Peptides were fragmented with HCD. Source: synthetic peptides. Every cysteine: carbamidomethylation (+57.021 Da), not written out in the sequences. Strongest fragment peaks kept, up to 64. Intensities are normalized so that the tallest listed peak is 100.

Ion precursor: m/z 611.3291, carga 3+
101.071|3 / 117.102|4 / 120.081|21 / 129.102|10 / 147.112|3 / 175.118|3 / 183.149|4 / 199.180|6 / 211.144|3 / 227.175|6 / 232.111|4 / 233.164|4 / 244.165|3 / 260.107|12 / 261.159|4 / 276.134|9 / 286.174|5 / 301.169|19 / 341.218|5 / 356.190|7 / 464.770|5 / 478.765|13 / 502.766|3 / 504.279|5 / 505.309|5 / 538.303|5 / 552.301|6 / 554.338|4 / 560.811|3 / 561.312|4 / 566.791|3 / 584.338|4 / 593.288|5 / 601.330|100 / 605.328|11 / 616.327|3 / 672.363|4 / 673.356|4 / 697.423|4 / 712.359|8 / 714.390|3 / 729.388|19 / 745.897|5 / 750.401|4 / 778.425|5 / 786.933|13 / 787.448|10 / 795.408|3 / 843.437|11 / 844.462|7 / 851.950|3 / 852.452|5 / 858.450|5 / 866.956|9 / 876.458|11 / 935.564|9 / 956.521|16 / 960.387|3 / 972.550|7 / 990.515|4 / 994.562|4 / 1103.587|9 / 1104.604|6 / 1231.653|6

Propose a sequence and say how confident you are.
VCGGKVLELFQPSELR
Reliability: 99%
Alternative assignments: none

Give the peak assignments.
y1 at 175.118; y4 at 504.279; y5 at 601.330; y5++ at 301.169; y6 at 729.388; y7 at 876.458; y14++ at 786.933; y15++ at 866.956; b2 at 260.107; b7 at 714.390; b8 at 843.437; b9 at 956.521; b9++ at 478.765; b10 at 1103.587; b10++ at 552.301; b11 at 1231.653; b11++ at 616.327; y6-NH3 at 712.359; y6-H2O++ at 356.190; y7-H2O at 858.450; y14-NH3++ at 778.425; a2 at 232.111; precursor-H2O+++ at 605.328; internal LF-CO at 233.164; internal LF at 261.159; internal FQ at 276.134; immonium Q at 101.071; immonium F at 120.081

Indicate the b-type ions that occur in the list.
b2, b7, b8, b9, b10 and b11.

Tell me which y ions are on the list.
y1, y4, y5, y6, y7, y14 and y15.